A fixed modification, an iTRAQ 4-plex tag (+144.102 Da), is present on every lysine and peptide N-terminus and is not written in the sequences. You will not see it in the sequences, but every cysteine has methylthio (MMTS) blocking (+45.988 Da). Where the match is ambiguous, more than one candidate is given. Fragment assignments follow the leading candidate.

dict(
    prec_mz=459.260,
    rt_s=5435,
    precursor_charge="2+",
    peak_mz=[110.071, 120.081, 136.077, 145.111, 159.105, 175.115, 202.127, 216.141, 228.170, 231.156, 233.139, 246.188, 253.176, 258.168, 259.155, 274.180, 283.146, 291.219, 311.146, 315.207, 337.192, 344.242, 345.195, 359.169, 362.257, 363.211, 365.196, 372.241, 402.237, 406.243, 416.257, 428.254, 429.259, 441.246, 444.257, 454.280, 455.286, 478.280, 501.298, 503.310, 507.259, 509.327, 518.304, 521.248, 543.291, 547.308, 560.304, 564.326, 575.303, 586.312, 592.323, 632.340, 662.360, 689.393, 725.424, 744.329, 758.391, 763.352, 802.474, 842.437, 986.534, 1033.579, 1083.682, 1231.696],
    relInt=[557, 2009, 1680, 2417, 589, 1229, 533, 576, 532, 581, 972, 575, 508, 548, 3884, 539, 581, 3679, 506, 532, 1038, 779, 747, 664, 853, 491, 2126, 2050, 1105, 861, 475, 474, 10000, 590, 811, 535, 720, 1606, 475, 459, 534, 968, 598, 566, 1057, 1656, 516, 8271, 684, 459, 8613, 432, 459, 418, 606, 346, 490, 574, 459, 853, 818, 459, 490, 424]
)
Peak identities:
- b1+ +N, 259.155
- b2+ +L, 372.241
- b3+ +G, 429.259
- b4+ +Y, 592.323
- b5+ +P, 689.393
- b6+ +L, 802.474
- b4-NH3+, 575.303
- a1+, 231.156
- a2+, 344.242
- imm Y, 136.077
- whole tag, 145.111
Best hit: NLGYPLP
Conf.: very high, 98%
Not ruled out: none
Elemental formula: C41[13C]3H68N9[15N]O11
Monoisotopic mass: 916.5140 Da
Explained intensity: 39%
Cleavages seen: 6 of 6
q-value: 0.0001
Precursor neutral mass: 916.505 Da
Order not fixed by the main ion series: none

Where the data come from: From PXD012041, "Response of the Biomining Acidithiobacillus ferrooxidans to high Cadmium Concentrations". The sample was sourced from Acidithiobacillus ferrooxidans ATCC 53993. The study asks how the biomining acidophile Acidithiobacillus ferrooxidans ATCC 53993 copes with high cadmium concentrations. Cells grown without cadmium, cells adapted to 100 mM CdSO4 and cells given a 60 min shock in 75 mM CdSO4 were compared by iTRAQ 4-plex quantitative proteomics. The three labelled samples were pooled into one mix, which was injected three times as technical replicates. Recorded for this sample: strain: ATCC 53993; material: cells; itraq mix: control (114), adapted to 100 mM CdSO4 (115), 60 min shock in 75 mM CdSO4 (116). Proteins were cut into peptides with trypsin. MS/MS acquired on TripleTOF 5600.